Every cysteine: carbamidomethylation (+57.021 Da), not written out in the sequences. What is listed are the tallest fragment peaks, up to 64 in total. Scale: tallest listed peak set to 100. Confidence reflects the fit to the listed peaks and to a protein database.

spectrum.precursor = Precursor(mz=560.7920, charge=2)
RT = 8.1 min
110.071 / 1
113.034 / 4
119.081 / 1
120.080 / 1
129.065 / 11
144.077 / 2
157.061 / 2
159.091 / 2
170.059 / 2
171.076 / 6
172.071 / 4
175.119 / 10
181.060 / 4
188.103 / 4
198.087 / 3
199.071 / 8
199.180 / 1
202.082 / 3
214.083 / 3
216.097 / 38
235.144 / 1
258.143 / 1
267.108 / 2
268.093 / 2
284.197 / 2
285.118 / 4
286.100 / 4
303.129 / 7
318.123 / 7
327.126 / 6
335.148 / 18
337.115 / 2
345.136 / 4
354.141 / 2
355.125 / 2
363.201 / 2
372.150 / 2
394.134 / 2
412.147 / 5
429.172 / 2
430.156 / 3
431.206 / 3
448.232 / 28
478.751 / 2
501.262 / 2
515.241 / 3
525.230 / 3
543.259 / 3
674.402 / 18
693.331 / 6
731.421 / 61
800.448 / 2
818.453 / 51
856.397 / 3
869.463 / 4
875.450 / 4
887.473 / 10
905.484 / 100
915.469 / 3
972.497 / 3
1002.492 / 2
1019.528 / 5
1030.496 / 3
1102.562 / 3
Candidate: TNSSGLLICR
Certainty: firm, 99%
Modified residues: only the fixed ones
Error: -1.1 ppm
Explained intensity: 77%
Stretches of unproven order: none
Ion assignments: 175.12 = y1, 335.15 = y2, 448.23 = y3, 674.40 = y5, 731.42 = y6, 818.45 = y7, 905.48 = y8, 1019.53 = y9, 216.10 = b2, 303.13 = b3, 318.12 = y2-NH3, 431.21 = y3-NH3, 800.45 = y7-H2O, 887.47 = y8-H2O, 1002.49 = y9-NH3, 501.26 = y9-H2O++, 198.09 = b2-H2O, 199.07 = b2-NH3, 285.12 = b3-H2O, 286.10 = b3-NH3, 372.15 = b4-H2O, 429.17 = b5-H2O, 430.16 = b5-NH3, 188.10 = a2, 202.08 = internal-NS, 258.14 = internal-SGL, 284.20 = internal-GLL

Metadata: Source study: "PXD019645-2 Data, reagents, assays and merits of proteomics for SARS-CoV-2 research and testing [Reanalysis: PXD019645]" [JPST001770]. The proteins were cleaved with trypsin. Data were collected on Orbitrap Fusion Lumos.